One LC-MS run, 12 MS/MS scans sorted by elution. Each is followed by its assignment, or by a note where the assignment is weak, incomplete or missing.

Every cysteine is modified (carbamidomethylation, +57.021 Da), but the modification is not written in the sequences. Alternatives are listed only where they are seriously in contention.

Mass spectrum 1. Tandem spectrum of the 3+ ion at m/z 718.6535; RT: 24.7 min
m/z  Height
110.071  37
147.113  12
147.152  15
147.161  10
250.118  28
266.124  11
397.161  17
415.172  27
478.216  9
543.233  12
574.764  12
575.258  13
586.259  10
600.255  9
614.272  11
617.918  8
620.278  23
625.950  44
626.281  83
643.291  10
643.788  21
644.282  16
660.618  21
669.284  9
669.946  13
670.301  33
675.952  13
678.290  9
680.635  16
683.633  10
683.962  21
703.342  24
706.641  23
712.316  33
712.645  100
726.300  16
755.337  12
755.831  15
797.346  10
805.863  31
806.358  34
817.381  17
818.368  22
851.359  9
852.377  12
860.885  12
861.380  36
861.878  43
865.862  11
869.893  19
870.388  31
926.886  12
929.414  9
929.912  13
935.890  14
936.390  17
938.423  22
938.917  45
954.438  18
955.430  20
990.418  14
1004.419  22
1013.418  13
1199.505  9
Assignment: NYHQTSHHGHHNSSTSGHK picked at isotope +1 (prob. 0.90); or NYHQTSHHGHHN[+0.9840]SSTSGHK (prob. 0.10)
Mods: none
Elemental formula: C88H125N35O30
Protein match: PAB1-binding protein 1 (PBP1, P53297)
Fragment ions (first sequence):
imm H	110.071
y1	147.113
a2	250.118
HQ internal	266.124
b3-H2O	397.161
b3	415.172
b4	543.233
y11^2+	574.764
b10^2+	600.255
y17^3+	625.950
y17^3+ isotope	626.281
y12^2+	643.291
y12^2+ isotope	643.788
b5	644.282
y7	703.342
parent-H2O^3+	712.316
parent-NH3^3+	712.645
y14^2+	755.337
y15-NH3^2+	797.346
y15^2+	805.863
y15^2+ isotope	806.358
y8	817.381
y16-H2O^2+	860.885
y16-NH3^2+	861.380
y16-NH3^2+ isotope	861.878
y16^2+	869.893
y16^2+ isotope	870.388
b17-NH3^2+	926.886
y17-H2O^2+	929.414
y17-NH3^2+	929.912
y17^2+	938.423
y17^2+ isotope	938.917
y9	954.438
b10	1199.505

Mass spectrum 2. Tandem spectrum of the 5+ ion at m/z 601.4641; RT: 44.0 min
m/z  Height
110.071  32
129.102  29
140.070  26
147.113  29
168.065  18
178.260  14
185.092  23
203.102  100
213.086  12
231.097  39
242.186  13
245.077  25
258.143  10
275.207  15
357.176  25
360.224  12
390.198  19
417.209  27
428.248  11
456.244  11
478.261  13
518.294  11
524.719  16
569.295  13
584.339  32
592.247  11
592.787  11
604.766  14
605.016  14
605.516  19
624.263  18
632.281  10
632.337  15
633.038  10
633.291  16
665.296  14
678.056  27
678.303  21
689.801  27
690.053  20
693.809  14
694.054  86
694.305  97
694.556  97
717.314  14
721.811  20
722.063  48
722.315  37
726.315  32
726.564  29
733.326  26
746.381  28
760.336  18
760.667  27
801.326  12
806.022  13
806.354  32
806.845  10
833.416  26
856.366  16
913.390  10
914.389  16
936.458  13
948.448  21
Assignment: TEDEIHEDTAHLM[+15.9949]TTSNNN[+0.9840]SNNKNEK (prob. 0.75); or TEDEIHEDTAHLM[+15.9949]TTSN[+0.9840]NNSNNKNEK (prob. 0.10); or TEDEIHEDTAHLM[+15.9949]TTSNN[+0.9840]NSNNKNEK (prob. 0.10)
Protein match: Shugoshin (SGO1, Q08490)
Fragment ions (first sequence):
imm H	110.071
y1-H2O	129.102
y1	147.113
a2	203.102
b2-H2O	213.086
b2	231.097
y2-H2O	258.143
y3	390.198
y7^2+	417.209
y4	518.294
y11^2+	632.281
y5	632.337
y19^3+	717.314
y13^2+	733.326
y6	746.381
y20^3+	760.336
y20^3+ isotope	760.667
y21^3+	806.022
y21^3+ isotope	806.354
y14^2+	806.845
y7	833.416
b16^2+	914.389
y8	948.448

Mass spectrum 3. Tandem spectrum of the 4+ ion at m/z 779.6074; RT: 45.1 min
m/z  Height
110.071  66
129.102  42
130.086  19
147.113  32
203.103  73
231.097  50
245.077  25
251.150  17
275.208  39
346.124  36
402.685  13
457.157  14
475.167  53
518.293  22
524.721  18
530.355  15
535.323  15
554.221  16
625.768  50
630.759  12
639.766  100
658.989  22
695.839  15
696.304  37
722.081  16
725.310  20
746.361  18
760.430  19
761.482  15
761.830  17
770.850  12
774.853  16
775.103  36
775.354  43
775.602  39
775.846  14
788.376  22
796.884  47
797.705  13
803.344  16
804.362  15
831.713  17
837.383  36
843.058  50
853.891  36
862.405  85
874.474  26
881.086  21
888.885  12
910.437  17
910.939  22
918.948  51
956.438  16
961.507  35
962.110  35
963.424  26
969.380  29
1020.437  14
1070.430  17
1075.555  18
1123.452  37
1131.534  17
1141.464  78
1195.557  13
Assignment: TEDEIHEDTAHLMTTSNNNSNNKNEKK picked at isotope +1 (prob. 0.99)
Mods: none
Elemental formula: C124H200N40O52S
Protein match: Shugoshin (SGO1, Q08490)
Fragment ions:
imm H	110.071
y1-H2O	129.102
y1-NH3	130.086
y1	147.113
a2	203.103
b2	231.097
ED internal	245.077
IH internal	251.150
y2	275.208
b3	346.124
b4-H2O	457.157
b4	475.167
y4	518.293
b11-H2O^2+	630.759
b11^2+	639.766
y12^2+	695.839
b12^2+	696.304
b6	725.310
y13^2+	746.361
y6	760.430
b13^2+	761.830
parent-H2O^4+	774.853
parent-NH3^4+	775.103
parent-NH3^4+ isotope	775.354
parent-NH3^4+ 2nd isotope	775.602
parent-NH3^4+ 3rd isotope	775.846
y14-NH3^2+	788.376
y14^2+	796.884
b14-H2O^2+	803.344
y22^3+	843.058
y15-NH3^2+	853.891
y15^2+	862.405
y7	874.474
y16-NH3^2+	910.437
y16-NH3^2+ isotope	910.939
y16^2+	918.948
y8	961.507
y25^3+	962.110
b8	969.380
b18^2+	1020.437
b9	1070.430
y9	1075.555
b10-H2O	1123.452
b10	1141.464
y21^2+	1195.557

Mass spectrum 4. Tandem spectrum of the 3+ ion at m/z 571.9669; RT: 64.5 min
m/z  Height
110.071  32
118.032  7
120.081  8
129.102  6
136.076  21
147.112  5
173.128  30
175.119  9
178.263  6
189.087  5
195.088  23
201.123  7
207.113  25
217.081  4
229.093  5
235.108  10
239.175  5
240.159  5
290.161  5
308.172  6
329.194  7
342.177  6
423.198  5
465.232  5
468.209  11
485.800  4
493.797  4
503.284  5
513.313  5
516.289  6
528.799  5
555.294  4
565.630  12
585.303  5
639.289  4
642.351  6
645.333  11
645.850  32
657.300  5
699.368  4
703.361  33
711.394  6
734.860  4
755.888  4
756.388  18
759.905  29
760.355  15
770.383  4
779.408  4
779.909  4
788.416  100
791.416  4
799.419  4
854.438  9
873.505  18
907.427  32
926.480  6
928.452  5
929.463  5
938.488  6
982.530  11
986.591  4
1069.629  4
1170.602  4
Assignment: HGIDSFLSQGVSRPGR picked at isotope +1 (prob. 0.99)
Mods: none
Elemental formula: C73H117N25O23
Fragment ions:
imm H	110.071
imm F	120.081
LS-CO internal	173.128
y1	175.119
b2	195.088
LS internal	201.123
SF-CO internal	207.113
SF internal	235.108
b3-H2O	290.161
b3	308.172
y3	329.194
b4	423.198
y10^2+	528.799
parent-H2O^3+	565.630
b6-H2O	639.289
y12^2+	645.850
b6	657.300
y13^2+	703.361
y7-NH3	711.394
y14^2+	759.905
b7	770.383
y15-H2O^2+	779.408
y15-NH3^2+	779.909
y15^2+	788.416
y9-NH3	926.480

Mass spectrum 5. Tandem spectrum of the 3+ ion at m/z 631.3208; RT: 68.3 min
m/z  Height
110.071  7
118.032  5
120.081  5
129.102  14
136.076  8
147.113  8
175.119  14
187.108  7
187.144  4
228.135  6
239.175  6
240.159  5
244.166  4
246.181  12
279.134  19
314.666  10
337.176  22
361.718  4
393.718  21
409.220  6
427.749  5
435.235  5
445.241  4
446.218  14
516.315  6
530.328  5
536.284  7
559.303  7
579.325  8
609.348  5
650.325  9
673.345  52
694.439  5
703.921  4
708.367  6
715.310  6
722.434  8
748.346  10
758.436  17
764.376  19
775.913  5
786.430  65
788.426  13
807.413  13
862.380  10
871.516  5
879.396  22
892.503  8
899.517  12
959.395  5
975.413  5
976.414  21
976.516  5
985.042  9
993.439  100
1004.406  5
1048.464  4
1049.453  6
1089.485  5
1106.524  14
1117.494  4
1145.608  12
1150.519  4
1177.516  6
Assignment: RAAM[+15.9949]LNLINDNNTRPY (prob. 0.99)
Mods: oxidation on M4
Elemental formula: C79H130N26O26S
Precursor mass error: +1.9 ppm
Protein match: Condensin complex subunit 3 (YCG1, Q06680)
Specificity: one end was not made by the enzyme
Fragment ions:
imm Y	136.076
LN internal	228.135
y2	279.134
b6^2+	337.176
b7^2+	393.718
y3	435.235
b4	446.218
y4	536.284
b5	559.303
b6-CH4SO	609.348
y5	650.325
b6	673.345
b7-CH4SO	722.434
a7	758.436
y6	764.376
b7	786.430
b14^2+	807.413
a8	871.516
y7	879.396
b8	899.517
y8-NH3	976.414
y8	993.439
y9	1106.524

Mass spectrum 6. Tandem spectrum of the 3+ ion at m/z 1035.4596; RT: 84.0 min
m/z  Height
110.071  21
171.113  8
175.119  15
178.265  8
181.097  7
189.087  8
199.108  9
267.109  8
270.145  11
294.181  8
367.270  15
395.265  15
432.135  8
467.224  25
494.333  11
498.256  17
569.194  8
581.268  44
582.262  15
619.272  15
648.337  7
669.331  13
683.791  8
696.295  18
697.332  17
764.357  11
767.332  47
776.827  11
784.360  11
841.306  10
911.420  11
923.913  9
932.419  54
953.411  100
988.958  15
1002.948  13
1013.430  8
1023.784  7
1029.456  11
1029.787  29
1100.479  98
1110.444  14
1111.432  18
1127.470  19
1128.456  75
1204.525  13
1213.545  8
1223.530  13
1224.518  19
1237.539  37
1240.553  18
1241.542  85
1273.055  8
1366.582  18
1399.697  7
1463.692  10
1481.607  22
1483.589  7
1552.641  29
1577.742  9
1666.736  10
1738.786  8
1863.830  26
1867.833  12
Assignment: STVSANHSNN[+0.9840]DIPTIADEHFWADNYER (prob. 0.70); or STVSANHSN[+0.9840]NDIPTIADEHFWADNYER (prob. 0.25)
Protein match: Condensin complex subunit 2 (BRN1, P38170)
Fragment ions (first sequence):
imm H	110.071
PT-CO internal	171.113
y1	175.119
PT-H2O internal	181.097
b2	189.087
PT internal	199.108
EH internal	267.109
b3-H2O	270.145
SNN[+0.9840]D internal	432.135
y3	467.224
PTIAD internal	498.256
y4	581.268
y9^2+	619.272
a7	669.331
y10^2+	683.791
y5	696.295
b7	697.332
y6	767.332
y12^2+	776.827
b8	784.360
y15-NH3^2+	923.913
y15^2+	932.419
y7	953.411
y16^2+	988.958
b19^2+	1002.948
b10	1013.430
parent-H2O^3+	1029.456
parent-NH3^3+	1029.787
y8	1100.479
b11-H2O	1110.444
b11-NH3	1111.432
b11	1128.456
y20^2+	1204.525
a12	1213.545
b12-H2O	1223.530
b12-NH3	1224.518
y9	1237.539
b12	1241.542
y21^2+	1273.055
y10	1366.582
y11	1481.607
y12	1552.641
b17	1738.786
y15	1863.830
b18	1867.833

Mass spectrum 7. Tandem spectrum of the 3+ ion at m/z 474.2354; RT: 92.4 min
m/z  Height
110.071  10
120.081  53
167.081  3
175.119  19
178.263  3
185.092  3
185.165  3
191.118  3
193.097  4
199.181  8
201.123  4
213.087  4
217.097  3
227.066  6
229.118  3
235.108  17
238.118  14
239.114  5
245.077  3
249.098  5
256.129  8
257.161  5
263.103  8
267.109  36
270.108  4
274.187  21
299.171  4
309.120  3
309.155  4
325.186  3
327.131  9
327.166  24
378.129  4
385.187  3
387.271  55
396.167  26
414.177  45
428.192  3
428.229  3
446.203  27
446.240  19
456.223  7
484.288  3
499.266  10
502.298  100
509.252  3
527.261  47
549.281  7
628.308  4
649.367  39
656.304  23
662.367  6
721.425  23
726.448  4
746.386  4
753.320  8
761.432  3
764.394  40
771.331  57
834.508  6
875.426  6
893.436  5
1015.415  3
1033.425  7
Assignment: HEFLEDFDLVR picked at isotope +1 (prob. 0.99)
Mods: none
Elemental formula: C65H94N16O20
Protein match: Structural maintenance of chromosomes protein 2 (SMC2, P38989)
Fragment ions:
imm H	110.071
imm F	120.081
y1	175.119
DL-CO internal	201.123
ED-H2O internal	227.066
DL internal	229.118
DF-CO internal	235.108
a2	239.114
ED internal	245.077
b2-H2O	249.098
y2-NH3	257.161
DF internal	263.103
b2	267.109
y2	274.187
y5^2+	325.186
DFD internal	378.129
y3	387.271
b3-H2O	396.167
b3	414.177
y4-H2O	484.288
a4	499.266
y4	502.298
b4-H2O	509.252
b4	527.261
a5	628.308
y5	649.367
b5	656.304
y6-H2O	746.386
b6-H2O	753.320
y6	764.394
b6	771.331
y7-H2O	875.426
y7	893.436
b8-H2O	1015.415
b8	1033.425

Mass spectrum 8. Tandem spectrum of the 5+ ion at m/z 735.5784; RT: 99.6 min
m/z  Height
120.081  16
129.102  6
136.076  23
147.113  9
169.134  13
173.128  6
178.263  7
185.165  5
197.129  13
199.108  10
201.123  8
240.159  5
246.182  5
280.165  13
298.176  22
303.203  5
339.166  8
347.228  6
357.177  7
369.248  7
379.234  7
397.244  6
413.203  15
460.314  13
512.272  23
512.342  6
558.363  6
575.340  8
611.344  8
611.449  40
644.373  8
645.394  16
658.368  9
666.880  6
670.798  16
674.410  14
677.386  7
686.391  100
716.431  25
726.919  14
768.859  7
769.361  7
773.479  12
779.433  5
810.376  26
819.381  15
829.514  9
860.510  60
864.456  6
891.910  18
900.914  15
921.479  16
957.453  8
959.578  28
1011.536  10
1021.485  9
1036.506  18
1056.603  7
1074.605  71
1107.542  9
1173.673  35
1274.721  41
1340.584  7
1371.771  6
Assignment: HQITDTTN[+0.9840]GHYAPVTYIQVEAPTGTFIASGVVVGK picked at isotope +1 (prob. 0.85); or HQ[+0.9840]ITDTTNGHYAPVTYIQVEAPTGTFIASGVVVGK picked at isotope +1 (prob. 0.05)
Mods: deamidation on N8
Elemental formula: C165H254N42O53
Protein match: Glutamyl endopeptidase (sspA, P0C1U8)
Fragment ions (first sequence):
imm F	120.081
y1-H2O	129.102
imm Y	136.076
y1	147.113
PVT-H2O internal	280.165
PVT internal	298.176
y3	303.203
QVE-H2O internal	339.166
QVE internal	357.177
y6	558.363
y7	645.394
y14-NH3^2+	658.368
y14^2+	666.880
b12^2+	670.798
y8	716.431
b14^2+	768.859
b14^2+ isotope	769.361
b15-H2O^2+	810.376
b15^2+	819.381
y9	829.514
b16-H2O^2+	891.910
b16^2+	900.914
b17^2+	957.453
b18^2+	1021.485
b12	1340.584

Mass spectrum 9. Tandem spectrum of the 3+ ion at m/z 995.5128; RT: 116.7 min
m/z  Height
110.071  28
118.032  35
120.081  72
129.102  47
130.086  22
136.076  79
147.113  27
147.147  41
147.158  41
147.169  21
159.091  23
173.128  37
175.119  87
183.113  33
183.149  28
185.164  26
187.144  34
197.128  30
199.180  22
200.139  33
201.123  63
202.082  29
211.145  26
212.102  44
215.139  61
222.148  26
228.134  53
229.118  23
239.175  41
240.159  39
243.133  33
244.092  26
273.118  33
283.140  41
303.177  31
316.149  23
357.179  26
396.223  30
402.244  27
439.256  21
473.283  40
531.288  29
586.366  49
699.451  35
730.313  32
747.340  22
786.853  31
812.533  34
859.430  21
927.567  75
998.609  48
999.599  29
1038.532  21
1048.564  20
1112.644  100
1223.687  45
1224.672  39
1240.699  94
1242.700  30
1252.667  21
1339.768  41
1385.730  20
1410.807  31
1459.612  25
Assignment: SLDMLGMHGCATANLAVQNADLIIAVGAR picked at isotope +2 (prob. 0.90)
Mods: only the fixed ones
Elemental formula: C125H212N38O40S3
Protein match: Acetolactate synthase catalytic subunit, mitochondrial (ILV2, P07342)
Fragment ions:
imm H	110.071
a2	173.128
y1	175.119
b2-H2O	183.113
NL-CO internal	200.139
b2	201.123
NL internal	228.134
LD internal	229.118
y3	303.177
b3	316.149
y4	402.244
y5	473.283
y6	586.366
y7	699.451
b14^2+	730.313
b15^2+	786.853
y8	812.533
y9	927.567
y10	998.609
y11	1112.644
y12	1240.699
y13	1339.768
y14	1410.807
b14	1459.612

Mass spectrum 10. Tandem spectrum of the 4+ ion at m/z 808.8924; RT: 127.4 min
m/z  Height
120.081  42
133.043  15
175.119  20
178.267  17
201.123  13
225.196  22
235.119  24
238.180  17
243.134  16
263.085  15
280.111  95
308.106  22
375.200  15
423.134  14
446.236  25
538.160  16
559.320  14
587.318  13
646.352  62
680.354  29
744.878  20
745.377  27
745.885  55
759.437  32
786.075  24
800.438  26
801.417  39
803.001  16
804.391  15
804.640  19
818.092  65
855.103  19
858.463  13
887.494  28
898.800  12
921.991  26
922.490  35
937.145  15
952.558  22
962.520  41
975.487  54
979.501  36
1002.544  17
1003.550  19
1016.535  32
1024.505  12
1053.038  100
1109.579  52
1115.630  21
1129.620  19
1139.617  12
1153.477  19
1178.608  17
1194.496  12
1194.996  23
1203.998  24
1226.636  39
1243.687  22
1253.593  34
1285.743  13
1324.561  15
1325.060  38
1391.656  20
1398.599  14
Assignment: CFDDIEPHIFDQLIEWGLEDRELSVR picked at isotope +1 (prob. 0.99)
Mods: only the fixed ones
Elemental formula: C144H215N37O46S
Protein match: Condensin complex subunit 3 (YCG1, Q06680)
Fragment ions:
imm F	120.081
a1	133.043
y1	175.119
LS internal	201.123
PH internal	235.119
IE internal	243.134
a2	280.111
b2	308.106
b3	423.134
b4	538.160
y10^2+	587.318
y11^2+	680.354
y12^2+	744.878
y12^2+ isotope	745.377
y13^2+	801.417
parent-NH3^4+	804.391
parent-NH3^4+ isotope	804.640
y20^3+	818.092
y22^3+	898.800
y15^2+	921.991
y15^2+ isotope	922.490
y23^3+	937.145
y24^3+	975.487
y16^2+	979.501
y25^3+	1024.505
y17^2+	1053.038
y18^2+	1109.579
y20^2+	1226.636

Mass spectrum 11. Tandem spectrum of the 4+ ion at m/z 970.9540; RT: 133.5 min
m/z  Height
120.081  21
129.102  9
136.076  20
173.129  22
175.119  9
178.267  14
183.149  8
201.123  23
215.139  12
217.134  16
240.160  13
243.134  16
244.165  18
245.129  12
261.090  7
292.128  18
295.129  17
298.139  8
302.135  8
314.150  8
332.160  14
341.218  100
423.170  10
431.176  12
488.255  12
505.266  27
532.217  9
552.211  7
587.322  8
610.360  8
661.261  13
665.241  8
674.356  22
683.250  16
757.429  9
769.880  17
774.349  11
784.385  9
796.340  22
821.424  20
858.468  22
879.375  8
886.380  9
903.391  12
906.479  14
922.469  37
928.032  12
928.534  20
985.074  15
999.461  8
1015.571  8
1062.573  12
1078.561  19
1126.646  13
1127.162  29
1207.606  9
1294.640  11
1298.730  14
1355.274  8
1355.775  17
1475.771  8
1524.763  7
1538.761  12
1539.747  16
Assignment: EMYQMITMGGNAELELVDSLDPFSEGVTFSVM[+15.9949]PPK picked at isotope +2 (prob. 0.90)
Mods: oxidation on M32
Elemental formula: C170H264N38O57S4
Protein match: Structural maintenance of chromosomes protein 4 (SMC4, Q12267)
Fragment ions:
imm F	120.081
y1-H2O	129.102
imm Y	136.076
SL-CO internal	173.129
SL internal	201.123
IT internal	215.139
PF-CO internal	217.134
EL internal	243.134
y2	244.165
PF internal	245.129
b2	261.090
YQ internal	292.128
VDS internal	302.135
PFS-H2O internal	314.150
PFS internal	332.160
y3	341.218
MYQ internal	423.170
DSLD internal	431.176
y4	488.255
b4	552.211
y5	587.322
y6-CH4SO	610.360
b5-H2O	665.241
y6	674.356
b5	683.250
y7-CH4SO	757.429
y14^2+	769.880
b6	796.340
y7	821.424
y8-CH4SO	858.468
b7-H2O	879.375
y8	922.469
y10	1078.561
y11	1207.606
y12	1294.640
y14	1538.761

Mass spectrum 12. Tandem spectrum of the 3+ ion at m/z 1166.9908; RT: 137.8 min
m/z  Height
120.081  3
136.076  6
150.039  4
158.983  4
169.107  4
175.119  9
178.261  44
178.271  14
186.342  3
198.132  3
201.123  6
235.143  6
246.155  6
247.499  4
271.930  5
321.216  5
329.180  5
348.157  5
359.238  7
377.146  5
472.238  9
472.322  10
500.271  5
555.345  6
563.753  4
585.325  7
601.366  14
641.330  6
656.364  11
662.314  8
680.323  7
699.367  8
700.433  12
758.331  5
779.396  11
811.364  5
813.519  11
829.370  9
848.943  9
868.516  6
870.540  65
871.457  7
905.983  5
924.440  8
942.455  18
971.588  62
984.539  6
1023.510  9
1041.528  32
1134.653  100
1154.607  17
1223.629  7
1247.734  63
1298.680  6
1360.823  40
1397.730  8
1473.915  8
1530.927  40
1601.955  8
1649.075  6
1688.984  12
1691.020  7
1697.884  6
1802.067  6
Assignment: YVSGSYTALVISGVLDAISAGILLYTGLVELLAR picked at isotope +1 (prob. 0.99)
Mods: none
Elemental formula: C162H265N37O48
Protein match: Zinc-regulated transporter 1 (ZRT1, P32804)
Fragment ions:
imm Y	136.076
y1	175.119
IS internal	201.123
a2	235.143
y2	246.155
ISAG internal	329.180
y3	359.238
y4	472.322
y5	601.366
y6	700.433
b7	758.331
b8-H2O	811.364
y7	813.519
b8	829.370
y8	870.540
b9-H2O	924.440
b9	942.455
y9	971.588
b10-H2O	1023.510
b10	1041.528
y10	1134.653
b11	1154.607
b12-H2O	1223.629
y11	1247.734
b13	1298.680
y12	1360.823
b14	1397.730
y13	1473.915
y14	1530.927
y15	1601.955
y16	1688.984
y17	1802.067

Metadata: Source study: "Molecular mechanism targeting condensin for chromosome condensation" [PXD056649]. Organism(s): Saccharomyces cerevisiae. Recorded for this sample: material: recombinant full-length Sgo1 with condensin holo-complex; treatment: BS3 crosslinking; extract: gel band, GluC then trypsin digest. The protein sample was treated with trypsin for digestion. The mass spectrometer used for acquisition was Orbitrap Fusion Lumos.